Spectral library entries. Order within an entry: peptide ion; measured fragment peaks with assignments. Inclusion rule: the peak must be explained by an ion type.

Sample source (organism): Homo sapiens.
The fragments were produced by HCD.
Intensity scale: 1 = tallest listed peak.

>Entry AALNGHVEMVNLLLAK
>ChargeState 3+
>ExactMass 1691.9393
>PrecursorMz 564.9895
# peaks
m/z=110.072 intensity=0.80 id=imm. H | m/z=115.087 intensity=1.00 id=a2 | m/z=129.102 intensity=0.59 id=y1-H2O | m/z=130.087 intensity=0.29 id=y1-NH3 |
m/z=143.082 intensity=0.68 id=b2 | m/z=147.113 intensity=0.46 id=y1 | m/z=157.134 intensity=0.30 id=int. AL-CO | m/z=167.094 intensity=0.05 id=int. GH-CO |
m/z=185.129 intensity=0.10 id=int. AL | m/z=195.088 intensity=0.27 id=int. GH | m/z=199.181 intensity=0.04 id=int. LL-CO | m/z=200.139 intensity=0.16 id=y2-H2O |
m/z=201.123 intensity=0.25 id=y2-NH3 | m/z=209.140 intensity=0.05 id=int. HV-CO | m/z=214.119 intensity=0.08 id=int. VN | m/z=218.150 intensity=0.80 id=y2 |
m/z=227.176 intensity=0.10 id=int. LL | m/z=228.134 intensity=0.18 id=int. LN | m/z=229.119 intensity=0.25 id=int. VE | m/z=237.134 intensity=0.07 id=int. HV |
m/z=294.155 intensity=0.05 id=int. GHV | m/z=309.131 intensity=0.33 id=int. NGH | m/z=331.235 intensity=0.72 id=y3 | m/z=341.219 intensity=0.23 id=int. NLL |
m/z=345.159 intensity=0.05 id=int. MVN | m/z=408.199 intensity=0.16 id=int. NGHV | m/z=422.215 intensity=0.20 id=int. LNGH | m/z=444.317 intensity=0.52 id=y4 |
m/z=557.407 intensity=0.21 id=y5 | m/z=633.864 intensity=0.27 id=y11++ | m/z=662.373 intensity=0.25 id=y12++ | m/z=671.446 intensity=0.65 id=y6 |
m/z=719.397 intensity=0.36 id=y13++ | m/z=770.516 intensity=0.34 id=y7 | m/z=775.937 intensity=0.32 id=y14++ | m/z=776.441 intensity=0.36 id=y14++ 13C |
m/z=792.401 intensity=0.27 id=b8 | m/z=811.458 intensity=0.08 id=y15++ | m/z=811.954 intensity=0.14 id=y15++ 13C | m/z=901.553 intensity=0.44 id=y8 |
m/z=923.447 intensity=0.17 id=b9 | m/z=1030.603 intensity=0.54 id=y9 | m/z=1129.672 intensity=0.39 id=y10
Confidence in the match: firm